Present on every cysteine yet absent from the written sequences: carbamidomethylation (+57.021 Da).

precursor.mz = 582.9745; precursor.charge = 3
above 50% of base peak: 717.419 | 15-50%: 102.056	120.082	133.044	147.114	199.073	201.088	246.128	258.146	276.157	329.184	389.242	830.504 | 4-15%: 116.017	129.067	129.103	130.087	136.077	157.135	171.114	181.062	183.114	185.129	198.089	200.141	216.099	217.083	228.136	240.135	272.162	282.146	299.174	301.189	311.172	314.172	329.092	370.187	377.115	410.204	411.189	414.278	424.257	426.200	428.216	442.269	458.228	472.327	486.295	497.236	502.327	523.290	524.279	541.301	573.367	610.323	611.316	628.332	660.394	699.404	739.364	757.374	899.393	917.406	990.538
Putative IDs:
* QVAELSECIGSALIQ(deam)K (confidence 99%)
Modifications: deamidation on Q15 | Elemental formula: C74H127N19O27S | Calculated mass: 1745.8870 Da | Bond coverage: 14 of 15 | Order not fixed by the main ion series: Q1-V2
Fragment ions:
102.056  E immonium
129.103  y1-H2O
130.087  y1-NH3
133.044  C(cam) immonium
147.114  y1
157.135  int AL-CO
171.114  int VA
185.129  int AL
198.089  int GSA-H2O
199.073  int SE-H2O
200.141  a2
201.088  int AE
216.099  int GSA
217.083  int SE
228.136  b2
258.146  y2-H2O
272.162  int SAL
276.157  y2
282.146  b3-NH3
299.174  b3
314.172  int AEL
329.184  int IGSA
377.115  int SEC
389.242  y3
410.204  b4-H2O
411.189  b4-NH3
428.216  b4
502.327  y4
523.290  b5-H2O
524.279  b5-NH3
541.301  b5
573.367  y5
610.323  b6-H2O
628.332  b6
660.394  y6
699.404  y7-H2O
717.419  y7
739.364  b7-H2O
757.374  b7
830.504  y8
899.393  b8-H2O
917.406  b8
990.538  y9

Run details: Organism: Homo sapiens. Experimental condition: method: Q Exactive, LC-MS/MS. Digestion: trypsin. How were the ions fragmented? By HCD.